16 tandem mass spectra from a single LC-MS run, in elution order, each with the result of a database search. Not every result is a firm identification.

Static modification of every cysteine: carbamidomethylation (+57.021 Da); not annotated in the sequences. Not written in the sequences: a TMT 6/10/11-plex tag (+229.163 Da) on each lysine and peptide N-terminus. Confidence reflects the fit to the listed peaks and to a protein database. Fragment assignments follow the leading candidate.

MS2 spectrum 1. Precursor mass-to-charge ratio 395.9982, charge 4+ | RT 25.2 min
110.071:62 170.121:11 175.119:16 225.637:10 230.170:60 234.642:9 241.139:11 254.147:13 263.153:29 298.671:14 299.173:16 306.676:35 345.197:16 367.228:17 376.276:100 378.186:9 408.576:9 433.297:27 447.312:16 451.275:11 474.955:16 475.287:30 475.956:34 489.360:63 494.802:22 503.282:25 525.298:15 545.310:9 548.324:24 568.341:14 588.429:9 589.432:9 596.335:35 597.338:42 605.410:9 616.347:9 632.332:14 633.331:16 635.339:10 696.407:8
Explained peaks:
- y1 +K, 376.276
- y2 +A, 447.312
- b4-NH3^2, 494.802
- tag ion, 230.170
Ranking: {"KFRDEAK": "possible"}

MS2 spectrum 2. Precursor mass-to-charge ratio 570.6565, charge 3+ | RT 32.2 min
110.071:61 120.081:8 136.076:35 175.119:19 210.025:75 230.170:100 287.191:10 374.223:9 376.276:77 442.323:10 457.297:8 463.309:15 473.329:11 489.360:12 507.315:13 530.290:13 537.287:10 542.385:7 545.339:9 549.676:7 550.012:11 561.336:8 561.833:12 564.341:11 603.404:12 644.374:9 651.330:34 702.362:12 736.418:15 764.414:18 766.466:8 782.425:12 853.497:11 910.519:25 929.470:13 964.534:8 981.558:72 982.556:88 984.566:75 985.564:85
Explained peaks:
- y1 +K, 376.276
- y2 +M, 507.315
- y3 +H, 644.374
- b2 +YH, 530.290
- immonium H, 110.071
- immonium Y, 136.076
- tag ion, 230.170
Ranking: {"YHPTQPLHMK": "possible"}

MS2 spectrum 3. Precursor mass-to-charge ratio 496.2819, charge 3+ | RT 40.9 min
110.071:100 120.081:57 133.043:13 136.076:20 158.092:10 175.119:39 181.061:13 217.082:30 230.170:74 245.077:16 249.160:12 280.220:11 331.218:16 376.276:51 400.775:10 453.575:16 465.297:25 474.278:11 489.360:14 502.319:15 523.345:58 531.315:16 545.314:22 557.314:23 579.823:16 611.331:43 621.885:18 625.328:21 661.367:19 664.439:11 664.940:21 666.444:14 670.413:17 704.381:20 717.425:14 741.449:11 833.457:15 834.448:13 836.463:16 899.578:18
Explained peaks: none made
Ranking: unknown

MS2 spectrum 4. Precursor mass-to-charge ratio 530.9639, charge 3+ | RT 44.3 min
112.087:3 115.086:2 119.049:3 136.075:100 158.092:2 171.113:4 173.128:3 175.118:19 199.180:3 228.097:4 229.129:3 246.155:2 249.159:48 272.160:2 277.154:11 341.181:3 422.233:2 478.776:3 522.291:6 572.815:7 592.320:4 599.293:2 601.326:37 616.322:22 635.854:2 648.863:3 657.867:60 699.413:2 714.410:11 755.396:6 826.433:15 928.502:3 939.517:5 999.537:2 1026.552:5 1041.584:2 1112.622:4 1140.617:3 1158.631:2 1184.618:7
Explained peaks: none made
Ranking: unknown

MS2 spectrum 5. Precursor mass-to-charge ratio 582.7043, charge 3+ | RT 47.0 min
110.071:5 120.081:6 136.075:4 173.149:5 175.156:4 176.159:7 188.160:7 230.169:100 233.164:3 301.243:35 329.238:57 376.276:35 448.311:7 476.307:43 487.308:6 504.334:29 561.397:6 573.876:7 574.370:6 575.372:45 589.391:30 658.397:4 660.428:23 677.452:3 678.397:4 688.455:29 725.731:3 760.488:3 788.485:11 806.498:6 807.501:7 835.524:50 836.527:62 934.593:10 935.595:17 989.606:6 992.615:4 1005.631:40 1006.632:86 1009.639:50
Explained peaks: none made
Ranking: unassigned

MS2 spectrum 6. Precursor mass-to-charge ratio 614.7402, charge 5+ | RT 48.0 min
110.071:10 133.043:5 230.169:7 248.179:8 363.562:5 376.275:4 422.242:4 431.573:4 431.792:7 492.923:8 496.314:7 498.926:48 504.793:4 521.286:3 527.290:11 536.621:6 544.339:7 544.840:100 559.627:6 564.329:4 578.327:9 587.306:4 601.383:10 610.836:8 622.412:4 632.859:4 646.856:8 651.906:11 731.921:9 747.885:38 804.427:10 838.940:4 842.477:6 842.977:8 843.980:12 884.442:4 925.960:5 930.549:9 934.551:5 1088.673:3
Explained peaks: none made
Ranking: unknown

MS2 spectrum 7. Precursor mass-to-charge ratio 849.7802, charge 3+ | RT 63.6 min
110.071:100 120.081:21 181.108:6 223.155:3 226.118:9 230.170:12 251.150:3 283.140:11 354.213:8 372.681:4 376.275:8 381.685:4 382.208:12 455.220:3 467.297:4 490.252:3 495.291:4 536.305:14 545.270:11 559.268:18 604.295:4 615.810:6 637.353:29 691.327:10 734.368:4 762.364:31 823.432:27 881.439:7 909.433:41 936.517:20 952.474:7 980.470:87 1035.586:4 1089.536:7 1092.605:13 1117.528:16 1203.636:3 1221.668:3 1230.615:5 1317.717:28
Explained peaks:
- y1 +K, 376.275
- y2 +C, 536.305
- y3 +T, 637.353
- y4 +W, 823.432
- y5 +L, 936.517
- y6 +V, 1035.586
- y7 +G, 1092.605
- y9 +PQ, 1317.717
- b2 +EM, 490.252
- b3 +N, 604.295
- b4 +S, 691.327
- b5 +A, 762.364
- b6 +F, 909.433
- b7 +A, 980.470
- b8 +H, 1117.528
- b8^2, 559.268
- b9 +L, 1230.615
- b9^2, 615.810
- y8-NH3, 1203.636
- a5, 734.368
- a6, 881.439
- a7, 952.474
- a8, 1089.536
- internal HL-CO, 223.155
- internal PQ, 226.118
- internal HL, 251.150
- internal PQG, 283.140
- internal PQGV, 382.208
- internal PQGVL, 495.291
- immonium H, 110.071
- immonium F, 120.081
- tag ion, 230.170
Ranking: {"EMNSAFAHLPQGVLWTCK": "confident"}
Molecular formula: C109[13C]8H181N27[15N]2O30S2; Monoisotopic mass: 2546.3180 Da

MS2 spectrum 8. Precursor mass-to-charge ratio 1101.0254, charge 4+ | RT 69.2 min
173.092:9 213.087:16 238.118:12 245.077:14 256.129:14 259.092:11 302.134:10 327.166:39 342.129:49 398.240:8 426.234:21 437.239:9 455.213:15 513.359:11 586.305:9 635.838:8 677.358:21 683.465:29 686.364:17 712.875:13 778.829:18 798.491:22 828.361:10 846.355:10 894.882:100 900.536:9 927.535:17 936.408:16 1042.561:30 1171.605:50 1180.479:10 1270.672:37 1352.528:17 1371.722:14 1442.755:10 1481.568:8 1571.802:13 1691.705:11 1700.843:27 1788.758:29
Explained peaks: none made
Ranking: none found

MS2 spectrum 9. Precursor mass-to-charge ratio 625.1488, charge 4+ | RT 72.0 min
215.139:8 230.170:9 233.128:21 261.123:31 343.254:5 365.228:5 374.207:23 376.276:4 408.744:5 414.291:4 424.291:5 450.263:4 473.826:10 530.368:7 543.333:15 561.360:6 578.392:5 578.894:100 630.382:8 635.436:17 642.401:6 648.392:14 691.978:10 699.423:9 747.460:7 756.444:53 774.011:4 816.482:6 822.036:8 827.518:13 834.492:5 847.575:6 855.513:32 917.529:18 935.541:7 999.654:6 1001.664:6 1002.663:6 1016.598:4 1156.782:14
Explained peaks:
- y1 +K, 376.276
- y3 +NK, 847.575
- y3^2, 424.291
- y4^2 +V, 473.826
- y5^2 +L, 530.368
- y6 +P, 1156.782
- y6^2, 578.894
- y7^2 +L, 635.436
- y8^2 +L, 691.978
- y10^2 +PY, 822.036
- b1 +I, 343.254
- b2 +A, 414.291
- b3 +E, 543.333
- b4 +V, 642.401
- b5 +G, 699.423
- b6 +G, 756.444
- b7 +V, 855.513
- a7, 827.518
- internal PY-CO, 233.128
- internal PY, 261.123
- internal PYL, 374.207
- tag ion, 230.170
Ranking: {"IAEVGGVPYLLPLVNKK": "confident"}
Molecular formula: C110[13C]12H204N23[15N]3O28; Monoisotopic mass: 2496.5652 Da

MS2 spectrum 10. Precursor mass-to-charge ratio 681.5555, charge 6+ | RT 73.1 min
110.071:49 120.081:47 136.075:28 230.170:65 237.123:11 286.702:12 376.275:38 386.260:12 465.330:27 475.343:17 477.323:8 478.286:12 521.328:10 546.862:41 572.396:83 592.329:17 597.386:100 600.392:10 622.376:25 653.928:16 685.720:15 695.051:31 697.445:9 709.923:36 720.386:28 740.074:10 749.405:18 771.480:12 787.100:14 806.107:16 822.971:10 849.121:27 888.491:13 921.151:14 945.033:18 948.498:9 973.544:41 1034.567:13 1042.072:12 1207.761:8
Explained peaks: none made
Ranking: unknown

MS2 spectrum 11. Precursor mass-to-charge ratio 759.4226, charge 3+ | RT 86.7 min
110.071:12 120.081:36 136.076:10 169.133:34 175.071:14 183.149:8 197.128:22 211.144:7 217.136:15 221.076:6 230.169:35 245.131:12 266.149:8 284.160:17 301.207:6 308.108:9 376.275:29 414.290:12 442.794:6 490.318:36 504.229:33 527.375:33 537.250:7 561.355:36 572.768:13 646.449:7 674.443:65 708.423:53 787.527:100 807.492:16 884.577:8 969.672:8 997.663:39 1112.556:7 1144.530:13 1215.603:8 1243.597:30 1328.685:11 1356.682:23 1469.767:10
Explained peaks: none made
Ranking: none found

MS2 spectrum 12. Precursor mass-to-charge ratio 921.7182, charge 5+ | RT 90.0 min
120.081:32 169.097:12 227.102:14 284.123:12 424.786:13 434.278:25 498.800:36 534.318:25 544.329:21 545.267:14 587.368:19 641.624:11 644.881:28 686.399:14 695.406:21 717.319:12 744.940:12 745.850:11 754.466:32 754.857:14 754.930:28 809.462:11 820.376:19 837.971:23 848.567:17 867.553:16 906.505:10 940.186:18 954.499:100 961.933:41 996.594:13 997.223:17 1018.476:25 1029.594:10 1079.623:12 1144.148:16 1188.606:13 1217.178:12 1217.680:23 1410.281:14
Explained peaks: none made
Ranking: no confident match

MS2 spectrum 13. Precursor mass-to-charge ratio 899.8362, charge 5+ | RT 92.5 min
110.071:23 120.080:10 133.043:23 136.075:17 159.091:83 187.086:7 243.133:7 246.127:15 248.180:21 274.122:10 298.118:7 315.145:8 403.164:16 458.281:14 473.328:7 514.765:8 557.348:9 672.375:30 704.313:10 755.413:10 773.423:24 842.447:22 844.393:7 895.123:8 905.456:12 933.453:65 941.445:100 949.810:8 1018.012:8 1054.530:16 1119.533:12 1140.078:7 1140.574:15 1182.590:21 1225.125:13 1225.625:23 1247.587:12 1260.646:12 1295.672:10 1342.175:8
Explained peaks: none made
Ranking: no confident match

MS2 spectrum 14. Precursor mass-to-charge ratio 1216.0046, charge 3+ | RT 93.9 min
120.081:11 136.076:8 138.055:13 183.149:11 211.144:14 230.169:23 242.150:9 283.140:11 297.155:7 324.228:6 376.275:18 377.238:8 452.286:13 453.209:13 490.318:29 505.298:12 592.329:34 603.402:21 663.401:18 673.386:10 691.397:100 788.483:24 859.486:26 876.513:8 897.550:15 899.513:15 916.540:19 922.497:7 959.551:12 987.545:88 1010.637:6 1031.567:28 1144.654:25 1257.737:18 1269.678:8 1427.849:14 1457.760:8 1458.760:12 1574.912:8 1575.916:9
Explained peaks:
- y1 +K, 376.275
- y2 +N, 490.318
- y3 +L, 603.402
- y5 +GQ, 788.483
- y6 +Q, 916.540
- y7 +D, 1031.567
- y8 +L, 1144.654
- y9 +L, 1257.737
- y11 +GI, 1427.849
- y12 +F, 1574.912
- b1 +F, 377.238
- b2 +Q, 505.298
- b3 +S, 592.329
- b4 +V, 691.397
- b6 +PA, 859.486
- b7 +Q, 987.545
- b10 +PGQ, 1269.678
- b12 +TS, 1457.760
- y6-NH3, 899.513
- b4-H2O, 673.386
- a4, 663.401
- a7, 959.551
- internal PL-CO, 183.149
- internal PL, 211.144
- internal LQ, 242.150
- internal QPG, 283.140
- internal PAQ, 297.155
- internal PLL, 324.228
- internal PLLQ, 452.286
- immonium F, 120.081
- immonium Y, 136.076
- tag ion, 230.169
- b12 M+1, 1458.760
- y12 M+1, 1575.916
Ranking: {"FQSVPAQPGQTSPLLQYFGILLDQGQLNK": "confident"}
Molecular formula: C162[13C]8H267N39[15N]2O47; Monoisotopic mass: 3644.9972 Da

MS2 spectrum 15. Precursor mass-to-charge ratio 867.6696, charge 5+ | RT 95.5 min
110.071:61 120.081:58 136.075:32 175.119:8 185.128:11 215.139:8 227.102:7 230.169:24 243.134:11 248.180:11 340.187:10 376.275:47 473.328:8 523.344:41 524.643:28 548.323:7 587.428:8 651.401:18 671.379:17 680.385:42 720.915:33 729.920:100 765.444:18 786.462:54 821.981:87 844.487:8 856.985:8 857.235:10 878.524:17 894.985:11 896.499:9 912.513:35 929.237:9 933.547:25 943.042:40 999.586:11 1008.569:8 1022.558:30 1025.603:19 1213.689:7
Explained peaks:
- y1 +K, 376.275
- y2 +F, 523.344
- y3 +Q, 651.401
- y4 +N, 765.444
- y5 +F, 912.513
- y6 +I, 1025.603
- b1 +K, 587.428
- b9^2, 680.385
- b10^2 +V, 729.920
- b11^2 +I, 786.462
- b12^2 +A, 821.981
- b13^2 +L, 878.524
- b14^2 +E, 943.042
- b15^2 +L, 999.586
- y6-NH3, 1008.569
- b9-H2O^2, 671.379
- b10-H2O^2, 720.915
- internal IA, 185.128
- internal LE-CO, 215.139
- internal LE, 243.134
- immonium F, 120.081
- immonium Y, 136.075
- tag ion, 230.169
Ranking: {"KPPTFGDASVIALELLNSGYEFDEGSIIFNQFK": "probable"}
Molecular formula: C193[13C]12H312N41[15N]3O58; Monoisotopic mass: 4333.3131 Da; From protein: ATP synthase F(1) complex subunit gamma, mitochondrial (Atp5f1c, Q91VR2)

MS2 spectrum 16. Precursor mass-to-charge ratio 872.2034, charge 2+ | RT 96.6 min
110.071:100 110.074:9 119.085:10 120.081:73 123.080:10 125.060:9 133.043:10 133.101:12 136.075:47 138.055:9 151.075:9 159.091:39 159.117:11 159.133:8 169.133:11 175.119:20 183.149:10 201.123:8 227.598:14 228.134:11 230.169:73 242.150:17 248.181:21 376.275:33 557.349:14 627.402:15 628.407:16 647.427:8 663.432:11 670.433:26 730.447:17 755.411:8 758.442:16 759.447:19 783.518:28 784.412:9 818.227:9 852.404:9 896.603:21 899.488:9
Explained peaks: none made
Ranking: none found

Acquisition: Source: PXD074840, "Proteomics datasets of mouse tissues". Sample organism: Mus musculus. Experimental condition: strain: C57BL/6N; sex: male and female mixed in TMT set. Digestion was done with trypsin. For these measurements the instrument was Orbitrap Exploris 240 and fragmentation was done by HCD.